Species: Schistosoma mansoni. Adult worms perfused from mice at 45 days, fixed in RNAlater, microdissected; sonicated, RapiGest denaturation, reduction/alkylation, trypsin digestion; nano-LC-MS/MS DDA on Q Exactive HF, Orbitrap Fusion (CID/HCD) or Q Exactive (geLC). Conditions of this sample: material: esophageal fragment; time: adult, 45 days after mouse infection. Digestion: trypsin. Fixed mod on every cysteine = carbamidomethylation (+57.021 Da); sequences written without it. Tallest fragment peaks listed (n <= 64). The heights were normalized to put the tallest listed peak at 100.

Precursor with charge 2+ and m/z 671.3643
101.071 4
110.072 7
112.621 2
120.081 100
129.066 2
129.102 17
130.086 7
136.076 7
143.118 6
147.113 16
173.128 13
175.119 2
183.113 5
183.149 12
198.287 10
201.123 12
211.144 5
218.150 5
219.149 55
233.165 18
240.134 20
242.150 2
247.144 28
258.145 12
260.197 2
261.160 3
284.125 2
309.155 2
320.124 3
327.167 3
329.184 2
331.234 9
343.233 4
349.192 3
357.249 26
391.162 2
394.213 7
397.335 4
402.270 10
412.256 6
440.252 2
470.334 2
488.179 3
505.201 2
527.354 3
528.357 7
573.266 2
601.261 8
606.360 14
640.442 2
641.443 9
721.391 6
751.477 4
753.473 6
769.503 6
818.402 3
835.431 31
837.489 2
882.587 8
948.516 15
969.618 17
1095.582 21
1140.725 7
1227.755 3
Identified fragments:
| m/z | ion |
|---|---|
| 147.113 | y1 +K |
| 218.150 | y2 +A |
| 331.234 | y3 +L |
| 402.270 | y4 +A |
| 606.360 | y6 +GF |
| 721.391 | y7 +D |
| 835.431 | y8 +N |
| 948.516 | y9 +I |
| 1095.582 | y10 +F |
| 247.144 | b2 +FV |
| 394.213 | b3 +F |
| 129.102 | y1-H2O |
| 130.086 | y1-NH3 |
| 201.123 | y2-NH3 |
| 818.402 | y8-NH3 |
| 219.149 | a2 |
| 233.165 | internal FI-CO |
| 261.160 | internal FI |
| 320.124 | internal DGF |
| 391.162 | internal DGFA |
| 120.081 | immonium F |
Top hit: FVFINDGFALAK
Estimated confidence: 0.99
Other contenders: -
Modifications: none
Molecular formula: C66H96N14O16
Calculated mass: 1340.7129 Da
Cleavages seen: 9 of 11
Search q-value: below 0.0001
Source protein: Aminopeptidase (A0A3Q0KJ48)
Protein positions: 573-584
Protein's organism: Schistosoma mansoni
Residues the ladder does not order: F1-V2, G7-F8
Likely also present: LSGLSIQIGLPIK (2+, m/z 669.92): b3 258.145, y2 260.197, y3 357.249, y4 470.334, y5 527.354, y6 640.442